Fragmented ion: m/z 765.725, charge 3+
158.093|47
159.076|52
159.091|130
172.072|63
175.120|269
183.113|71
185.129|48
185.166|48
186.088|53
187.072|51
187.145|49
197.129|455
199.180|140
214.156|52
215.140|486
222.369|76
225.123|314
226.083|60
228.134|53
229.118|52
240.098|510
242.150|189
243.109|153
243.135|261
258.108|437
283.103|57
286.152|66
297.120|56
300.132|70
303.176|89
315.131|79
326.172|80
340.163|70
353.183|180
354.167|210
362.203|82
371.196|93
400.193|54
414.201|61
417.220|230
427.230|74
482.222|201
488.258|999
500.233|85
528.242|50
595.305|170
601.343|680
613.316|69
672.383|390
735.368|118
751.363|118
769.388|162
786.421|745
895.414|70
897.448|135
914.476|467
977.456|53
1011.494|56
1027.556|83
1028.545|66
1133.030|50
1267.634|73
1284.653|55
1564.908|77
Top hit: EIEQLGNQVEQLQNAIANQR (99%)
Formula: C95H159N31O35; Explained intensity: 77%; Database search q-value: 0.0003; Source protein: S-adenosylmethionine-dependent methyltransferase-like protein (SMACR_01917, A0A8S8ZDW9); Species: Sordaria macrospora; Residues whose order the peaks leave open: E1-I2, E3-Q4, G6-V9, E10-Q11
Explained peaks: y1 (175.120); y2 (303.176); y3 (417.220); y4 (488.258); y5 (601.343); y6 (672.383); y7 (786.421); y8 (914.476); y9 (1027.556); y11 (1284.653); b2 (243.135); b4 (500.233); b5 (613.316); b9 (1011.494); y1-NH3 (158.093); y2-NH3 (286.152); y3-NH3 (400.193); y7-NH3 (769.388); y8-NH3 (897.448); y11-NH3 (1267.634); b2-H2O (225.123); b3-H2O (354.167); b4-H2O (482.222); b5-H2O (595.305); b8-NH3 (895.414); a2 (215.140); GN internal (172.072); AI internal (185.129); NA internal (186.088); QL-CO internal (214.156); QV internal (228.134); VE internal (229.118); EQ-H2O internal (240.098); QL internal (242.150); NQ internal (243.109); EQ internal (258.108); GNQ internal (300.132); LQNA internal (427.230)

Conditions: The biological material was derived from Sordaria macrospora. Proximity labeling (BioID) with a smaller miniTurboID biotin ligase was tested in the filamentous fungus Sordaria macrospora, using the STRIPAK interactor SCI1 as bait. Strains expressing SCI1-TurboID, SCI1-miniTurboID (complementing a sci1 deletion) or free TurboID (control) were grown in three biological replicates, and biotinylated proteins were enriched and identified by label-free LC-MS. The protease here was trypsin. What were the spectra measured on? Q Exactive HF. Fragments with a clear isotope pattern were recalculated as singly charged ions.